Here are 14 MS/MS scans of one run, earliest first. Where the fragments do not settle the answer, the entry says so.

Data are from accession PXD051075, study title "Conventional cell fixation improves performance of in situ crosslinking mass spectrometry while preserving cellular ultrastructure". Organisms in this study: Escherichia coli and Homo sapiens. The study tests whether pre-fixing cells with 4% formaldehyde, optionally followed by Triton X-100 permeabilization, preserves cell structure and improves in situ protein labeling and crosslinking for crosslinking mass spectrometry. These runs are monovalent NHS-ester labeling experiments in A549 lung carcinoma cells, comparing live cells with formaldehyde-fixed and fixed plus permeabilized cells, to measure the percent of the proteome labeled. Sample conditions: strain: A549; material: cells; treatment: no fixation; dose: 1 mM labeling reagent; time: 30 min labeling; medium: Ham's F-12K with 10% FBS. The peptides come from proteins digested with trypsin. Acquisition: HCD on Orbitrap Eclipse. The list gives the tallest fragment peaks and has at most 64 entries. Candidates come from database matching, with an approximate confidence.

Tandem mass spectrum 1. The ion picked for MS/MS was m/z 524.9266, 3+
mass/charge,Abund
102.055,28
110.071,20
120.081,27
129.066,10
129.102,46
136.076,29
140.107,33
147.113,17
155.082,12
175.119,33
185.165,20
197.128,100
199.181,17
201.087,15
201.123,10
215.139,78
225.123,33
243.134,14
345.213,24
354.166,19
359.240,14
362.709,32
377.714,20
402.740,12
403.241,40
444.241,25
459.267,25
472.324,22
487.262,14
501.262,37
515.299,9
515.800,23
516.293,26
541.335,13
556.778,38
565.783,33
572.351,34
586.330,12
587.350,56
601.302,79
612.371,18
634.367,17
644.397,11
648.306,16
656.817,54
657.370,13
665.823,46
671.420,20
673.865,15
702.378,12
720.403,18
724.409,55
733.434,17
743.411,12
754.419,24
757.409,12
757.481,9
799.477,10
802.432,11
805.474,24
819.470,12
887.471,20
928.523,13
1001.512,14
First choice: ELEAENYHDIK(+56.03)R (prob. 0.90)
Precursor mass error: -0.0 ppm; Share of listed intensity explained: 49%; From protein: Spectrin beta chain, non-erythrocytic 1 (SPTBN1, Q01082); Precursor neutral mass: 1571.758 Da
Annotation: {"a1": 102.055, "imm(H)": 110.071, "imm(Y)": 136.076, "y1": 175.119, "internal-EA": 201.087, "a2": 215.139, "b2-H2O": 225.123, "b2": 243.134, "b3-H2O": 354.166, "y2": 359.240, "y5^2": 362.709, "y6^2": 444.241, "y3": 472.324, "y7^2": 501.262, "y8-H2O^2": 556.778, "y8^2": 565.783, "y4": 587.350, "y9^2": 601.302, "y10-H2O^2": 656.817, "y10^2": 665.823, "y5": 724.409, "y6": 887.471, "y7": 1001.512}

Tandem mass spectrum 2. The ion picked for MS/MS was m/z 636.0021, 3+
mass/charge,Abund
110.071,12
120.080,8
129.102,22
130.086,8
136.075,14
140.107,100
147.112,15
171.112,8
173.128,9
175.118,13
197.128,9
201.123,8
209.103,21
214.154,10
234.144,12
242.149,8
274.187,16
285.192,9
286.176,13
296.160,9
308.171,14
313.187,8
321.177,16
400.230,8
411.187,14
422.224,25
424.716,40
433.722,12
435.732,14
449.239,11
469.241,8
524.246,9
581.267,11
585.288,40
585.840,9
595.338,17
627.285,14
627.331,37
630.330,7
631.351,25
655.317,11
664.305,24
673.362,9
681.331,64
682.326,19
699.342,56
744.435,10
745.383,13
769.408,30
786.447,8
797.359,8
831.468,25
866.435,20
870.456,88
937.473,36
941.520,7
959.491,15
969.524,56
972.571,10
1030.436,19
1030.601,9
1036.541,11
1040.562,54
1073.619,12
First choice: HAVSEGTK(+56.03)AVTK(+56.03)YTSSK (prob. 0.90)
Precursor mass error: +0.1 ppm; Share of listed intensity explained: 52%; Precursor neutral mass: 1904.984 Da
Annotation: {"imm(H)": 110.071, "y1-H2O": 129.102, "y1-NH3": 130.086, "imm(Y)": 136.075, "y1": 147.112, "internal-AV": 171.112, "internal-VT-CO": 173.128, "internal-VT": 201.123, "b2": 209.103, "y2": 234.144, "internal-TK(+56.03)": 286.176, "b3": 308.171, "y3": 321.177, "y4": 422.224, "b8-H2O^2": 424.716, "b8^2": 433.722, "y7^2": 435.732, "internal-TK(+56.03)Y": 449.239, "b9^2": 469.241, "b5": 524.246, "b6": 581.267, "y5": 585.288, "precursor-NH3^3": 630.330, "b7-H2O": 664.305, "y6": 769.408, "b8": 866.435, "y7": 870.456, "b9": 937.473, "y8": 969.524, "b10": 1036.541, "y9": 1040.562}

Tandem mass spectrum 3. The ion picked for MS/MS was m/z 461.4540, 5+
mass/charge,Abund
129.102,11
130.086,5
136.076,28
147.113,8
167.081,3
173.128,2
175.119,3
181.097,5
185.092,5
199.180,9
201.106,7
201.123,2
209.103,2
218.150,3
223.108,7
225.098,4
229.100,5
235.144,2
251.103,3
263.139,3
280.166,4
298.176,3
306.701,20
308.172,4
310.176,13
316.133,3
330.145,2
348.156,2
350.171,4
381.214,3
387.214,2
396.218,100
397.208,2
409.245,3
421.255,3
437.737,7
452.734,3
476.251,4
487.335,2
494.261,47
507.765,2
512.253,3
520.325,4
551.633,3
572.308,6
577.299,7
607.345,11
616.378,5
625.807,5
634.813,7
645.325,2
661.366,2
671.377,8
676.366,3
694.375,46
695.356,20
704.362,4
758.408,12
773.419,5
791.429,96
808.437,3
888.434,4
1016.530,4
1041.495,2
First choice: AHVIVMAATN(+0.98)RPNSIDPALRR (prob. 0.45); or AHVIVMAATNRPN(+0.98)SIDPALRR (prob. 0.25); or anything else (prob. 0.30)
The fragments leave the site open.
Precursor neutral mass: 2302.234 Da
Annotation for the first candidate: {"y1": 175.119, "b2": 209.103, "y5^2": 306.701, "b3": 308.172, "internal-IDPA": 397.208, "b4": 421.255, "b5": 520.325, "y15^3": 551.633, "y14^2": 791.429}

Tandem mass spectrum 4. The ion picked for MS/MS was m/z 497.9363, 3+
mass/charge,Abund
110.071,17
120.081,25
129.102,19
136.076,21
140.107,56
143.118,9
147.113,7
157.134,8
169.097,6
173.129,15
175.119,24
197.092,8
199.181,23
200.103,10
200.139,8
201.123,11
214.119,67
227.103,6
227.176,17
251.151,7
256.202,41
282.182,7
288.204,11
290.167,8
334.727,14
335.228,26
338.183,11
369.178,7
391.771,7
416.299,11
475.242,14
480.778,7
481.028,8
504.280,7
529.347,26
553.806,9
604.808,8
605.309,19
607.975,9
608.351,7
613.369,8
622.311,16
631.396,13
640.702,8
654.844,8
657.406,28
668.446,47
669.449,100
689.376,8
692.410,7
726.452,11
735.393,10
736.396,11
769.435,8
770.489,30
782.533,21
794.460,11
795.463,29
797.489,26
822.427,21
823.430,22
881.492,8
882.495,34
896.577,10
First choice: K(+56.03)VDSK(+56.03)SLFHYR (prob. 0.70); or anything else (prob. 0.30)
Precursor neutral mass: 1490.787 Da
Annotation: {"imm(H)": 110.071, "imm(F)": 120.081, "imm(Y)": 136.076, "a1": 157.134, "y1": 175.119, "a2": 256.202, "y2": 338.183, "y3": 475.242, "y9^2": 604.808, "y4": 622.311, "y5": 735.393, "y6": 822.427, "y6 iso1": 823.430}

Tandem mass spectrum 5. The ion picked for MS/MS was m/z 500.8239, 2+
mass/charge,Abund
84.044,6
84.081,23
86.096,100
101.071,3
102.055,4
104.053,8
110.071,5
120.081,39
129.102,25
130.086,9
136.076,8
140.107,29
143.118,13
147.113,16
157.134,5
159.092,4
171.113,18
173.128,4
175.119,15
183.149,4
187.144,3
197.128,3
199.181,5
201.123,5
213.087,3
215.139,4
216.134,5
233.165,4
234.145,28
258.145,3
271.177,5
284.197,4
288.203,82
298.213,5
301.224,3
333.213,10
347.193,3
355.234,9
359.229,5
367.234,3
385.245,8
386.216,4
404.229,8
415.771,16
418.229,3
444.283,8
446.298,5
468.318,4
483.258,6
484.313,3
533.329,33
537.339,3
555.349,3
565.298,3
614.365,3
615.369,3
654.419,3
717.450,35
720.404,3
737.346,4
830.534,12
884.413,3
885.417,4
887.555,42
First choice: LGLK(+56.03)SLVSK (prob. 0.45); or LGIK(+56.03)SLVSK (prob. 0.45)
These differ only by I and L, which have the same mass.
Precursor neutral mass: 999.633 Da
Annotation for the first candidate: {"imm(K-NH3)": 84.081, "imm(L/I)": 86.096, "y1-H2O": 129.102, "y1-NH3": 130.086, "a2": 143.118, "y1": 147.113, "b2": 171.113, "internal-SL-CO": 173.128, "internal-SL": 201.123, "y4-NH3^2": 215.139, "y2-H2O": 216.134, "y2": 234.145, "b3": 284.197, "internal-LK(+56.03)": 298.213, "y3": 333.213, "internal-GLK(+56.03)": 355.234, "y6^2": 359.229, "internal-LK(+56.03)S-H2O": 367.234, "internal-LK(+56.03)S": 385.245, "y7^2": 415.771, "y8^2": 444.283, "y4": 446.298, "b4": 468.318, "internal-K(+56.03)SLV": 484.313, "y5": 533.329, "b5-H2O": 537.339, "b5": 555.349, "y6": 717.450, "y7": 830.534, "y8": 887.555}

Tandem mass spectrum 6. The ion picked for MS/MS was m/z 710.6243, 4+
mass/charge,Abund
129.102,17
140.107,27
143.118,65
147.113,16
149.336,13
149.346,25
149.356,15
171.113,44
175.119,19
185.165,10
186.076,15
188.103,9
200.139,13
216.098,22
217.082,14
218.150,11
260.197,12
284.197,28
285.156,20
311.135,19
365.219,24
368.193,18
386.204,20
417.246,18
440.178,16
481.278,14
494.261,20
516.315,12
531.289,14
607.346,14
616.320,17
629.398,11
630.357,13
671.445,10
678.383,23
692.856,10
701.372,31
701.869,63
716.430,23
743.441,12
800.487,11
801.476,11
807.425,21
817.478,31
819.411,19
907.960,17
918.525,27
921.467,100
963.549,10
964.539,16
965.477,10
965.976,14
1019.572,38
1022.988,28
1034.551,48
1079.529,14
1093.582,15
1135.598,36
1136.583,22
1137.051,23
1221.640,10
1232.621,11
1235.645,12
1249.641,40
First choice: AVIVK(+56.03)NIDDGTSDRPYSHALVAGIDR isolated at M+1 (prob. 0.40); or anything else (prob. 0.60)
Precursor neutral mass: 2838.468 Da (M+1 peak)
Annotation: {"a2": 143.118, "b2": 171.113, "y1": 175.119, "b3": 284.197, "y3-NH3": 386.204, "y5": 531.289, "y6": 630.357, "b13^2": 692.856, "y7": 743.441, "y22^3": 819.411, "y17^2": 907.960, "y18^2": 965.477, "y18^2 iso1": 965.976, "y19^2": 1022.988, "y20^2": 1079.529}

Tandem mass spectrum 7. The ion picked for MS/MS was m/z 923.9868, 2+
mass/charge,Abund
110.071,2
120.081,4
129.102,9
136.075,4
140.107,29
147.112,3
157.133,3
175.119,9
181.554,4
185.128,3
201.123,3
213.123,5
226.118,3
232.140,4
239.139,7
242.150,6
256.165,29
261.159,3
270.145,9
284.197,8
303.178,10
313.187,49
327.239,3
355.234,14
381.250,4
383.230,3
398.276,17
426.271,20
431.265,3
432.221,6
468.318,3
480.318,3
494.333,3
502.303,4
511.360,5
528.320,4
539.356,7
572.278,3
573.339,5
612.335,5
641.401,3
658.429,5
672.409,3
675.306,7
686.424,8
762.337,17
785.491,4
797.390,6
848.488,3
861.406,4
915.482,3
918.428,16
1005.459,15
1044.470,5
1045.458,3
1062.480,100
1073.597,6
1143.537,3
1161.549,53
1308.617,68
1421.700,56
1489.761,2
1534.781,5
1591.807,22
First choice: AK(+56.03)GILFVGSGVSGGEEGAR (prob. 0.90)
Precursor mass error: +0.3 ppm; Share of listed intensity explained: 81%; From protein: 6-phosphogluconate dehydrogenase, decarboxylating (PGD, P52209); Precursor neutral mass: 1845.959 Da
Annotation: {"imm(F)": 120.081, "y1": 175.119, "b2-NH3": 239.139, "internal-K(+56.03)G": 242.150, "b2": 256.165, "internal-LF": 261.159, "internal-GIL": 284.197, "y3": 303.178, "b3": 313.187, "internal-K(+56.03)GI": 355.234, "a4": 398.276, "b4": 426.271, "internal-GILF": 431.265, "y4": 432.221, "internal-K(+56.03)GIL": 468.318, "a5": 511.360, "b5": 539.356, "y13-H2O^2": 572.278, "a6": 658.429, "y7": 675.306, "b6": 686.424, "y8": 762.337, "b7": 785.491, "y9": 861.406, "y10": 918.428, "y11": 1005.459, "y12-H2O": 1044.470, "y12-NH3": 1045.458, "y12": 1062.480, "y13-H2O": 1143.537, "y13": 1161.549, "y14": 1308.617, "y15": 1421.700, "y16": 1534.781, "y17": 1591.807}

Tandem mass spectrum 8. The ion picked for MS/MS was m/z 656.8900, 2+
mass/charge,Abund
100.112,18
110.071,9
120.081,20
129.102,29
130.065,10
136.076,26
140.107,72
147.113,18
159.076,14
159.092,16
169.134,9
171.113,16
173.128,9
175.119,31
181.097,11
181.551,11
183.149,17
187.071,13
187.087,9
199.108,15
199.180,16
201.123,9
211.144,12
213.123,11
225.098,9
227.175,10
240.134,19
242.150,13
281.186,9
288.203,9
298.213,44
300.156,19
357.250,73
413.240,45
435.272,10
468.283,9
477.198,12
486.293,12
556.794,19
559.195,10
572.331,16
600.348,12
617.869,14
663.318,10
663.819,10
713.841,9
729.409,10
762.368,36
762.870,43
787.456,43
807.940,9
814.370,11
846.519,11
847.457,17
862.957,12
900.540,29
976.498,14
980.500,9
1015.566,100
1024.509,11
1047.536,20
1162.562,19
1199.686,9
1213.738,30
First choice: LK(+56.03)DISTLEPLK (prob. 0.85); or anything else (prob. 0.15)
Precursor mass error: +0.4 ppm; Share of listed intensity explained: 35%; Precursor neutral mass: 1311.765 Da
Annotation: {"y1-H2O": 129.102, "y1": 147.113, "b2-NH3": 281.186, "b2": 298.213, "y3": 357.250, "b3": 413.240, "y4-H2O": 468.283, "y4": 486.293, "y10^2": 600.348, "y7": 787.456, "y8": 900.540, "y9": 1015.566, "y10": 1199.686}

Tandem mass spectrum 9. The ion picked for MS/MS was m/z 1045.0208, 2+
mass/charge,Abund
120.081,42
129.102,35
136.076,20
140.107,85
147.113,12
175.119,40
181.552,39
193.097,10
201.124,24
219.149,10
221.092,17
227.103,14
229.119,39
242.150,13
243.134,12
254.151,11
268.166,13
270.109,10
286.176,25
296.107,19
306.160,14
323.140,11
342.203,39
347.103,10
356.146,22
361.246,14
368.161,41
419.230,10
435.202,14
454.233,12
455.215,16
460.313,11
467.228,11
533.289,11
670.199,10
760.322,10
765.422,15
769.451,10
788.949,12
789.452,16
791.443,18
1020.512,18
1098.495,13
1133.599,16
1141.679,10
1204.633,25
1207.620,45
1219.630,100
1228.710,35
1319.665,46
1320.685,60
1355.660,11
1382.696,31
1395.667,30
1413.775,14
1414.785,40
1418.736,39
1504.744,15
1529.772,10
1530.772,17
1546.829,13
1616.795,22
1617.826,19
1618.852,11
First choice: GETK(+56.03)SFYPEEVSSMVLTK isolated at M+1 (prob. 0.40); or anything else (prob. 0.60)
Precursor neutral mass: 2088.027 Da (M+1 peak)
Annotation: {"imm(F)": 120.081, "y1-H2O": 129.102, "imm(Y)": 136.076, "y1": 147.113, "b3-H2O": 270.109, "internal-PEE": 356.146, "y3": 361.246, "internal-K(+56.03)SF": 419.230, "b4-H2O": 454.233, "b4-NH3": 455.215, "y4": 460.313, "y7": 765.422, "y11": 1219.630, "y12": 1382.696, "y13": 1529.772, "y13 iso1": 1530.772, "y14": 1616.795}

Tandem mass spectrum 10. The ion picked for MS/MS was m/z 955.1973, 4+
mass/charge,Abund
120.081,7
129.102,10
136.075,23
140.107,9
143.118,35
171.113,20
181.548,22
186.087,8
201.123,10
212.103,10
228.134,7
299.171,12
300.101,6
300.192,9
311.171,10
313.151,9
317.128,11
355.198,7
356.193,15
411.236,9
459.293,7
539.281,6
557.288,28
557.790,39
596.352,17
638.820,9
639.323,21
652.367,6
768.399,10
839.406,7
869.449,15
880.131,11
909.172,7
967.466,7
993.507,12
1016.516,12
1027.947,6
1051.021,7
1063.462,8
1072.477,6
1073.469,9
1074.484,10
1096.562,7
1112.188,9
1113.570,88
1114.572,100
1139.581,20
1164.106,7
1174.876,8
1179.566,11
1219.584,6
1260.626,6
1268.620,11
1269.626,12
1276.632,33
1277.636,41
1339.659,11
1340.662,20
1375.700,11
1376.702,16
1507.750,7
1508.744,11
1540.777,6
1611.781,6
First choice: AVQGMLDFDYVC(+57.02)SRDEPSVAAMVYPFTGDHK(+56.03)QK (prob. 0.40); or anything else (prob. 0.60)
Precursor neutral mass: 3816.760 Da
Annotation: {"imm(F)": 120.081, "y1-H2O": 129.102, "imm(Y)": 136.075, "a2": 143.118, "b2": 171.113, "b3": 299.171, "internal-QGM": 317.128, "internal-PSVA": 355.198, "b4": 356.193, "y3": 459.293, "y9^2": 557.288, "y4": 596.352, "y10^2": 638.820, "y6": 768.399, "y7": 869.449, "y8": 1016.516, "y9": 1113.570, "y9 iso1": 1114.572, "y10": 1276.632, "y10 iso1": 1277.636, "y11": 1375.700, "y11 iso1": 1376.702}

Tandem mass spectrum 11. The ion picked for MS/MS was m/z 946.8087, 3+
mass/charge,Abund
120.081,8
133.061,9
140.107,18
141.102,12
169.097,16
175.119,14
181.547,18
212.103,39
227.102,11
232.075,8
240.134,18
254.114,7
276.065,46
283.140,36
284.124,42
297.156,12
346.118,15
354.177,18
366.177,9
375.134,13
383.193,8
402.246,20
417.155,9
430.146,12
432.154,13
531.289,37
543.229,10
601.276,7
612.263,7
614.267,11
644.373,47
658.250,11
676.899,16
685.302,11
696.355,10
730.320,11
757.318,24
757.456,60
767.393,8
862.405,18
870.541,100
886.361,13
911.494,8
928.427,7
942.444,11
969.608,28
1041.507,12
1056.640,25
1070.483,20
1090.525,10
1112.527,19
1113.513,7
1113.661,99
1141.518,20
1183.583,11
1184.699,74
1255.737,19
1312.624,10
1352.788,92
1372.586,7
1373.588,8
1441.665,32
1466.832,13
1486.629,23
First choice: DC(+57.02)VGPEVEK(+56.03)AC(+57.02)ANPAAGSVILLENLR (prob. 0.90)
Precursor mass error: -0.3 ppm; Share of listed intensity explained: 78%; From protein: Phosphoglycerate kinase 1 (PGK1, P00558); Precursor neutral mass: 2837.404 Da
Annotation: {"internal-PA-CO": 141.102, "internal-PA": 169.097, "y1": 175.119, "internal-NP": 212.103, "internal-PE": 227.102, "internal-AC(+57.02)": 232.075, "internal-PAA": 240.134, "b2": 276.065, "internal-ANP": 283.140, "internal-GPE": 284.124, "internal-PAAG": 297.156, "internal-C(+57.02)AN": 346.118, "internal-ANPA": 354.177, "b3": 375.134, "internal-VGPE": 383.193, "y3": 402.246, "internal-AC(+57.02)AN": 417.155, "b4": 432.154, "y4": 531.289, "y5": 644.373, "b6": 658.250, "y13^2": 676.899, "b7": 757.318, "y6": 757.456, "y7": 870.541, "b8": 886.361, "y8": 969.608, "y9": 1056.640, "b9": 1070.483, "y10": 1113.661, "b10": 1141.518, "y11": 1184.699, "y12": 1255.737, "y13": 1352.788, "b12": 1372.586, "b12 iso1": 1373.588, "y14": 1466.832, "b13": 1486.629}

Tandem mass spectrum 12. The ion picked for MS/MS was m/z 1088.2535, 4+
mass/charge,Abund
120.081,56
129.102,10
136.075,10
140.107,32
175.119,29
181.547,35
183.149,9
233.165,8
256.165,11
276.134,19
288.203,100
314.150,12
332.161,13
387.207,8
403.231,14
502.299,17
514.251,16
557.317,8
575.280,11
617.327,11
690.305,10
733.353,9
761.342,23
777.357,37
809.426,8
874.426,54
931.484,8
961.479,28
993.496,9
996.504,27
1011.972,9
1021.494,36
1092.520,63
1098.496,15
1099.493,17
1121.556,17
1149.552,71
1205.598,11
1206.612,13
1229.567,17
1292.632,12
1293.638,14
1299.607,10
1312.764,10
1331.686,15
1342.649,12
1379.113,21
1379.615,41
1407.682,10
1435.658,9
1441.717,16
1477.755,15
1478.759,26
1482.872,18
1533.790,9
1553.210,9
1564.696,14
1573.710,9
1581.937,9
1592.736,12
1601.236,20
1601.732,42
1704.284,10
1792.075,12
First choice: FRC(+57.02)PEALFQPSFLGMESC(+57.02)GIHETTFNSIMK(+57.02)C(+57.02)DVDIR (prob. 0.35); or FRC(+57.02)PEALFQPSFLGMESC(+57.02)GIHETTFNSIM(+57.02)KC(+57.02)DVDIR (prob. 0.05); or anything else (prob. 0.60)
The fragments leave the site open.
Precursor neutral mass: 4348.985 Da
Annotation for the first candidate: {"imm(F)": 120.081, "y1": 175.119, "internal-FQ": 276.134, "y2": 288.203, "internal-PSF-H2O": 314.150, "internal-PSF": 332.161, "y3": 403.231, "y4": 502.299, "b9^2": 575.280, "y5": 617.327, "b5": 690.305, "b6": 761.342, "y6": 777.357, "b7": 874.426, "a8": 993.496, "y16^2": 1011.972, "b8": 1021.494, "a9": 1121.556, "b9": 1149.552, "y10": 1293.638, "y23^2": 1379.113, "y23^2 iso1": 1379.615, "y11": 1407.682, "y24^2": 1435.658, "y27^2": 1601.236, "y27^2 iso1": 1601.732}

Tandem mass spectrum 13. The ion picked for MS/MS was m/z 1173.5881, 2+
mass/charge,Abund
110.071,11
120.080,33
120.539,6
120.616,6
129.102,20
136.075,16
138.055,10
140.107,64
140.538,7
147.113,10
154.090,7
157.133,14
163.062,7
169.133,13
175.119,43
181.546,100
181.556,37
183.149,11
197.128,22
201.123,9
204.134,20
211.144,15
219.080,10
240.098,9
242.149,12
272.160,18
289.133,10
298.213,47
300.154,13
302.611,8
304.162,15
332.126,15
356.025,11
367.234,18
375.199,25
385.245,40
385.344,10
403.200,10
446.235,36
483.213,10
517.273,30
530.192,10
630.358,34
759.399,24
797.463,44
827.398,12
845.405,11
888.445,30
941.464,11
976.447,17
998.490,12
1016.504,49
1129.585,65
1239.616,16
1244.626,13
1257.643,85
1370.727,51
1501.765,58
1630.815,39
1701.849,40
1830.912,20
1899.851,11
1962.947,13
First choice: LK(+56.03)SMEAEMIQLQEELAAAER (prob. 0.90)
Precursor mass error: +0.4 ppm; Share of listed intensity explained: 57%; From protein: Myosin-9 (MYH9, P35579); Precursor neutral mass: 2345.162 Da
Annotation: {"y1": 175.119, "internal-SM": 219.080, "internal-IQ": 242.149, "internal-K(+56.03)S": 272.160, "b2": 298.213, "y2": 304.162, "internal-MEA": 332.126, "b3-H2O": 367.234, "y3": 375.199, "b3": 385.245, "internal-K(+56.03)SM": 403.200, "y4": 446.235, "y5": 517.273, "y6": 630.358, "y7": 759.399, "b7-H2O": 827.398, "b7": 845.405, "y8": 888.445, "b8": 976.447, "y9-H2O": 998.490, "y9": 1016.504, "y10": 1129.585, "y11": 1257.643, "y12": 1370.727, "y13": 1501.765, "y14": 1630.815, "y15": 1701.849}

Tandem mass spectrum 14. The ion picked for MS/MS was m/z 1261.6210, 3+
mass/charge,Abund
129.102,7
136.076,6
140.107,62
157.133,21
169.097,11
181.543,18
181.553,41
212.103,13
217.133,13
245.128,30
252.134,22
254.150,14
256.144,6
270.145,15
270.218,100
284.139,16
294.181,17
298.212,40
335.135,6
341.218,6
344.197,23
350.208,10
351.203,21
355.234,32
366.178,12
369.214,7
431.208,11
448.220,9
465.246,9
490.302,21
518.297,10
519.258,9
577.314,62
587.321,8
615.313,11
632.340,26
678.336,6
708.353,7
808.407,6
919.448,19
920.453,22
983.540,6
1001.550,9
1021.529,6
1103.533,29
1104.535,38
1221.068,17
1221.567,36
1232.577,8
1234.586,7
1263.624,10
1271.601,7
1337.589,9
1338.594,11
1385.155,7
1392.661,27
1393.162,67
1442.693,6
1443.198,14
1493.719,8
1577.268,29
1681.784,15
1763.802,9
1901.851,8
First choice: K(+56.03)IGYNPATVPFVPISGWHGDNMLEPSPNMPWFK (prob. 0.40); or anything else (prob. 0.60)
Precursor neutral mass: 3781.841 Da
Annotation: {"y1-H2O": 129.102, "imm(Y)": 136.076, "a1": 157.133, "internal-PAT-H2O": 252.134, "internal-PAT": 270.145, "a2": 270.218, "y2": 294.181, "b2": 298.212, "internal-GYN": 335.135, "internal-VPF": 344.197, "b3": 355.234, "internal-PATV": 369.214, "internal-PWF": 431.208, "internal-IGYN": 448.220, "a4": 490.302, "b4": 518.297, "y4": 577.314, "b5-NH3": 615.313, "b5": 632.340, "internal-PISGWH": 678.336, "y5": 708.353, "y7": 919.448, "y9": 1103.533, "y9 iso1": 1104.535, "y10": 1232.577}